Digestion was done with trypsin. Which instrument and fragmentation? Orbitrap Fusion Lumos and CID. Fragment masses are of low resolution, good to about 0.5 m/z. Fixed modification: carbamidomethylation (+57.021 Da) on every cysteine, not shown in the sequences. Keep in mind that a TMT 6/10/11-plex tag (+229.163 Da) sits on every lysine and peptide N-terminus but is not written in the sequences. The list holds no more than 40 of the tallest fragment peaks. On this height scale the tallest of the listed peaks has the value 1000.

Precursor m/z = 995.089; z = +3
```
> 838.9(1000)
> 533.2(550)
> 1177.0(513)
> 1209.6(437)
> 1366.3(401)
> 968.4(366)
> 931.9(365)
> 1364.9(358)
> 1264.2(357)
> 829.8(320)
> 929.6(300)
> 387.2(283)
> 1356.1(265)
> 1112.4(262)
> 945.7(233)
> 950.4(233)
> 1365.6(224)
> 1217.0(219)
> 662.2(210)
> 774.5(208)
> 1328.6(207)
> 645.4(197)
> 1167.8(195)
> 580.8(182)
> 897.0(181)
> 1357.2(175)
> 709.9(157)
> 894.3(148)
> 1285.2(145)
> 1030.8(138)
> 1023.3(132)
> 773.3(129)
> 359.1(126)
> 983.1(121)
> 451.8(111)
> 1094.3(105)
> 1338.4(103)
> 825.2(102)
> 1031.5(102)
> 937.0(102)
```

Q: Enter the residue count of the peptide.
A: 21 residues long.

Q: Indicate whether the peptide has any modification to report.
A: Yes, modified as follows: phosphorylation on S6.

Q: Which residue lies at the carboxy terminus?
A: That is arginine (R).

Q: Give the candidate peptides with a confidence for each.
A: STDEYS[+79.9663]EADEEEEEEEGKPSR [almost certain, 99%]

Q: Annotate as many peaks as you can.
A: 359.1 is y3; 773.3 is y5; 387.2 is y5++; 451.8 is y6++; 1031.5 is y7; 580.8 is y8++; 838.9 is y12++; 931.9 is y14++; 533.2 is b3; 662.2 is b4; 825.2 is b5; 1112.4 is y17-H3PO4++; 1177.0 is y18-H3PO4++; 1217.0 is y18-H2O++; 1285.2 is y20-H3PO4++; 894.3 is b6-H3PO4; 1023.3 is b7-H3PO4; 1209.6 is b9-H3PO4; 1338.4 is b10-H3PO4; 1264.2 is b18-H3PO4++; 1356.1 is b20-H3PO4++; 709.9 is y10++ or b10-H2O++; 774.5 is y11++ or b11-H2O++

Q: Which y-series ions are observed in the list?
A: y3, y5, y6, y7, y8, y12 and y14.